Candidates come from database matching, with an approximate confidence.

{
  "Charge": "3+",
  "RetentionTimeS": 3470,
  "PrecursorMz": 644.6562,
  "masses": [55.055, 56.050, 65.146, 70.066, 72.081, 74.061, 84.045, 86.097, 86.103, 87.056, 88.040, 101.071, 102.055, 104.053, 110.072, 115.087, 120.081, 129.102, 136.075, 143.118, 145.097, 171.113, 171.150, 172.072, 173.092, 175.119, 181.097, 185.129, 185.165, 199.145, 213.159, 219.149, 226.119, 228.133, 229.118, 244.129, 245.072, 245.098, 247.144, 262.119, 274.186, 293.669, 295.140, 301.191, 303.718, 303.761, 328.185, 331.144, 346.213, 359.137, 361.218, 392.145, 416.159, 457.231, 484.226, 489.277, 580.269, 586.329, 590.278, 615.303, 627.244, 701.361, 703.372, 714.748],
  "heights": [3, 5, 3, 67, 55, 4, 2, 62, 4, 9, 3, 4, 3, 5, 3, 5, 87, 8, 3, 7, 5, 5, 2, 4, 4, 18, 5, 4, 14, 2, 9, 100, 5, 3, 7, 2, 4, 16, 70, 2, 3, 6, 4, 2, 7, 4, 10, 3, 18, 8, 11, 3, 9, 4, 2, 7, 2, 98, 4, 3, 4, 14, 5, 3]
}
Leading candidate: FVVLDEPM[Oxidation]NGLDPQSVR, 0.99
Mods: oxidation on M8
Calculated monoisotopic mass: 1930.9459 Da
Precursor error: +0.5 ppm
Intensity explained: 86%
Cleavages seen: 9 of 16
Source protein: ABC transporter ATP-binding protein (FTRO_0070210, A0A3F3HC81)
Location: 152-168
Protein's organism: Fructobacillus tropaeoli
Neutral mass: 1930.947 Da
Stretches of unproven order: F1-V2, L4-E6, P7-L11
Fragment matches: a2+ (219.149); y5+ (586.329); imm F (120.081); b2+ (247.144); imm P (70.066); imm L/I (86.097); imm V (72.081); y1+ (175.119); b3+ (346.213); y6+ (701.361); internal-VL-CO (185.165); y3+ (361.218); internal-VLD (328.185); internal-VL (213.159); imm N (87.056); internal-PM[Oxidation]NG (416.159); internal-PM[Oxidation]N (359.137); internal-GL-CO (143.118); internal-LD (229.118); y4+ (489.277); y5++ (293.669); internal-GL (171.113); imm M (104.053); b6+ (703.372); internal-PQ (226.119); internal-VLDE (457.231); internal-NG (172.072); imm Q (101.071); y11++ (615.303); imm E (102.055); y2+ (274.186); imm D (88.040); imm E-H2O (84.045); internal-VV-CO (171.150); internal-VV (199.145)

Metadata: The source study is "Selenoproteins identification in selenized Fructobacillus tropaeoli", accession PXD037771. This one is from Fructobacillus tropaeoli. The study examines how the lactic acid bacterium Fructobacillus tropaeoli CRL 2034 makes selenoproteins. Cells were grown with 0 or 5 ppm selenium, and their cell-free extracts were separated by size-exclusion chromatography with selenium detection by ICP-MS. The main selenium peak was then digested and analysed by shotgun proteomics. Experimental condition: strain: CRL 2034; material: cell-free extract; medium: MRSf; time: 24 h growth; extract: size-exclusion chromatography selenium peak fraction, trypsin digest. Protein cleavage by trypsin. Mass spectrometer: Q Exactive HF. Fragmentation method: HCD.